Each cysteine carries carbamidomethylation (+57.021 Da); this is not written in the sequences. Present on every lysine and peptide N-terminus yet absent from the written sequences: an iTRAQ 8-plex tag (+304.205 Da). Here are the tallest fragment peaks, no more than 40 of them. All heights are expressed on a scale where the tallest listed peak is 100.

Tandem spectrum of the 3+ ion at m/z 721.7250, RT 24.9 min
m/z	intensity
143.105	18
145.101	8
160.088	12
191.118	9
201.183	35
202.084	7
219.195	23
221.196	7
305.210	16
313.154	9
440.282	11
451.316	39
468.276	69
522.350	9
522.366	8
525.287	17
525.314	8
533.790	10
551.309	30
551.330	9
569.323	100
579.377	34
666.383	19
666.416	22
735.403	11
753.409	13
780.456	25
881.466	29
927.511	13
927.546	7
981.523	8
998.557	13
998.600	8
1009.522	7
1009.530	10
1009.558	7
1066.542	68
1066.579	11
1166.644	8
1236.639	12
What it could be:
* YTPSQQGVAFNSGAK (99%)
Mods: only the fixed ones; Mass error: -2.3 ppm; Explained intensity: 71%; Protein's organism: Mus musculus
Explained peaks: y1+ = 451.316, y2+ = 522.350, y3+ = 579.377, y4+ = 666.416, y5+ = 780.456, y6+ = 927.511, y7+ = 998.557, b1+ = 468.276, b2+ = 569.323, b3+ = 666.383, b4+ = 753.409, b5+ = 881.466, b6+ = 1009.522, b7+ = 1066.542, b9+ = 1236.639, y7-NH3+ = 981.523, b2-H2O+ = 551.309, b4-H2O+ = 735.403, a1+ = 440.282, int(NS) = 202.084, intact tag = 305.210

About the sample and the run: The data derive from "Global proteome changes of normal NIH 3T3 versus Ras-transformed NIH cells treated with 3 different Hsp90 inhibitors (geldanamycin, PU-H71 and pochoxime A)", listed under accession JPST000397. The analysed material came from Mus musculus. The sample: material: cultured fibroblast cells; time: 24 h treatment; medium: DMEM with 10% fetal bovine serum; mixed in run: normal NIH-3T3 and Ras-transformed NIH-3T3 cells treated with vehicle (DMSO), geldanamycin, PU-H71 or pochoxime A. For digestion, trypsin was used. The data come from TripleTOF 5600.